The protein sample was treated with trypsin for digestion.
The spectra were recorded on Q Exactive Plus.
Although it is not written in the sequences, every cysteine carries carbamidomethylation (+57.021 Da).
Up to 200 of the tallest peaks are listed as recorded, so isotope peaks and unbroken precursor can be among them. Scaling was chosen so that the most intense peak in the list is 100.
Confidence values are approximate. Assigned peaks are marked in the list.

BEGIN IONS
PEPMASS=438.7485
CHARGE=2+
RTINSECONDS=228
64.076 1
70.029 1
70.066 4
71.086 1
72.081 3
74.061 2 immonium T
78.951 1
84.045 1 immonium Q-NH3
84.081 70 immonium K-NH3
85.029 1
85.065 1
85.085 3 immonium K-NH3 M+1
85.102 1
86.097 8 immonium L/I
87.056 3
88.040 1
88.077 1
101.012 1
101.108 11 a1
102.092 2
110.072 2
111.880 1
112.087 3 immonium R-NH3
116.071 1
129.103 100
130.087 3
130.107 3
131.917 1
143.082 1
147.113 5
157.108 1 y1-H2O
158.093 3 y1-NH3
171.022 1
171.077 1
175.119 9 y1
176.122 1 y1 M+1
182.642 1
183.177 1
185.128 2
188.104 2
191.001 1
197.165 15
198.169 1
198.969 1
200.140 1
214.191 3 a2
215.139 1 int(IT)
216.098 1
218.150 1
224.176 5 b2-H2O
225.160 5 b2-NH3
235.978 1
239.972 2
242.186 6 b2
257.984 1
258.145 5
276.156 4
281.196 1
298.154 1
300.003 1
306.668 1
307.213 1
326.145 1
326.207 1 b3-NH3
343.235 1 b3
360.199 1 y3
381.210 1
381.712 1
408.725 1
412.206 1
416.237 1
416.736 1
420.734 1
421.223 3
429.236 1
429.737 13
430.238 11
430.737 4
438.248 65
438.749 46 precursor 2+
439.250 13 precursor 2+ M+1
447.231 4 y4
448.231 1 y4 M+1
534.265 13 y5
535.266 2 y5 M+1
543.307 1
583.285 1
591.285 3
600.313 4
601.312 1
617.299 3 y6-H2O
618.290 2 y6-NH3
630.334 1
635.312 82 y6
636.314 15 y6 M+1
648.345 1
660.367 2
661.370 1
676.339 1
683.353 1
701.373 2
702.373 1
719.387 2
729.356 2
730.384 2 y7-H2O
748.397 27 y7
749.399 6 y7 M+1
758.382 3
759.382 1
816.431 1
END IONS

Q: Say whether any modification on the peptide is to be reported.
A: None.

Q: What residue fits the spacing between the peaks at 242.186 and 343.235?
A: Spacing 101.049 -> threonine (T), residue mass 101.048.

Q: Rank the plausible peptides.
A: KITSSGQR
Confidence: secure, 99%

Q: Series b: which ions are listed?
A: b2 and b3.

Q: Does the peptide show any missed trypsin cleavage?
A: 1, on the C-terminal side of K1.

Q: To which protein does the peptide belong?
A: Small ribosomal subunit protein eS19x (RPS19C, Q9FNP8), residues 123 to 130.